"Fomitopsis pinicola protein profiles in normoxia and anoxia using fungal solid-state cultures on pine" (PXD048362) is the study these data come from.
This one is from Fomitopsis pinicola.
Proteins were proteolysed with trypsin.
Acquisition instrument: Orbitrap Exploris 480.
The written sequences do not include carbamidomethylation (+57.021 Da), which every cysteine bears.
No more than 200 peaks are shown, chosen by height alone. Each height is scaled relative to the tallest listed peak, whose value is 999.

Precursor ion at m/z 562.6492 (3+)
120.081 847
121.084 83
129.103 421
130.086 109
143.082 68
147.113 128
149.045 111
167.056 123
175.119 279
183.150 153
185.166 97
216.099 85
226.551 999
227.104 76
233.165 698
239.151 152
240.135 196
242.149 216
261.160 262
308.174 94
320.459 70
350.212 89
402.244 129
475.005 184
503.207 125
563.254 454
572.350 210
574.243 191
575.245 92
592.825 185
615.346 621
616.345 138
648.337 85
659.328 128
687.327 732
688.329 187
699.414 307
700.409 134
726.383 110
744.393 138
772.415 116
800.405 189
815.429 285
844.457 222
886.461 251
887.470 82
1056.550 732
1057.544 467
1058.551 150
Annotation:
120.081,imm F
121.084,imm F isotope
175.119,y1+
233.165,a2+
261.160,b2+
402.244,y3+
572.350,y5+
592.825,y11++
648.337,y12-NH3++
844.457,y8+
1056.550,y10+
1057.544,y10+ isotope
1058.551,y10+ 2nd isotope
Matches:
#1 LFLQKPDGSQGLVQR, probability 0.99
Molecular formula: C75H124N22O22
Mass error: -0.2 ppm
Explained intensity: 36%
Bonds covered: 7 of 14
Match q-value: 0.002
Order taken from the database: L1-F2, L3-Q4, P6-D7, G8-Q10, G11-L12, V13-Q14
Apparently also in the isolation window: RACDAIIAAEPEITR [z=3] - b5+ 574.243, y5+ 615.346, b6+ 687.327, y6+ 744.393, b7+ 800.405, y7+ 815.429, y8+ 886.461